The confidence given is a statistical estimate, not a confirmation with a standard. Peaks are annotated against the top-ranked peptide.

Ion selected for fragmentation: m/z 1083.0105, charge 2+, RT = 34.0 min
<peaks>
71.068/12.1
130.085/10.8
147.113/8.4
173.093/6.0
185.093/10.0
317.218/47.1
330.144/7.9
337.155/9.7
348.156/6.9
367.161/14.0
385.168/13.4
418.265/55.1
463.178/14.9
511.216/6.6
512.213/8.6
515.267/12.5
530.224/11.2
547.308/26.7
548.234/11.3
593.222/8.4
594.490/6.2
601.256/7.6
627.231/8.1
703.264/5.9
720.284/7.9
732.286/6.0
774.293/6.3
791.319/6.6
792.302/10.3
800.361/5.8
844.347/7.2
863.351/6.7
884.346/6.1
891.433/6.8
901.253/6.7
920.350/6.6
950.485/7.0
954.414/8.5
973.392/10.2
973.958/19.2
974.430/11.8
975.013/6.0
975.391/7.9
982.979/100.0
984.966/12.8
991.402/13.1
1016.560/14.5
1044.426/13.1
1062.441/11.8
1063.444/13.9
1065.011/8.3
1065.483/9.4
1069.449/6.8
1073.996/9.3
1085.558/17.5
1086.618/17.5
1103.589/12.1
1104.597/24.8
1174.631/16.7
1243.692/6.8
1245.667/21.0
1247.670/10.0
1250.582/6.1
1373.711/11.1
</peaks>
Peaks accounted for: 130.085 = y1-17, 147.113 = y1, 173.093 = a2, 185.093 = internal PS, 317.218 = y3, 330.144 = internal PSY-18, 348.156 = internal PSY, 367.161 = b4-18, 385.168 = b4, 418.265 = y4, 463.178 = internal PSYD, 530.224 = b5-18, 547.308 = y5, 548.234 = b5, 720.284 = internal PSYDEQ, 774.293 = b7-18, 792.302 = b7, 973.392 = b9-18, 982.979 = y18(2+), 991.402 = b9, 1016.560 = y9, 1044.426 = b10-18, 1062.441 = b10, 1063.444 = b10+i, 1103.589 = y10, 1174.631 = y11, 1245.667 = y12, 1373.711 = y13
Candidate: EAPSYDEQAASNELLETGIK [0.99]
Mods: none; Elemental formula: C92H145N23O37; Monoisotopic mass: 2164.0172 Da; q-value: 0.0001; Protein: ATP synthase subunit beta (atpD, G4SWW9); Organism: Methylotuvimicrobium alcaliphilum; Observed mass: 2164.006 Da; Stretches of unproven order: E1-A2, P3-S4, D6-E7, N12-L15, G18-I19

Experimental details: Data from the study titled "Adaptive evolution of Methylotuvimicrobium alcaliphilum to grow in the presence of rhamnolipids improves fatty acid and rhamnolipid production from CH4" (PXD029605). The sample is from Methylotuvimicrobium alcaliphilum 20Z. The sample: material: cells; medium: Pi medium with methane. Digested with trypsin. The experiment used 6550 iFunnel Q-TOF LC/MS as its mass spectrometer.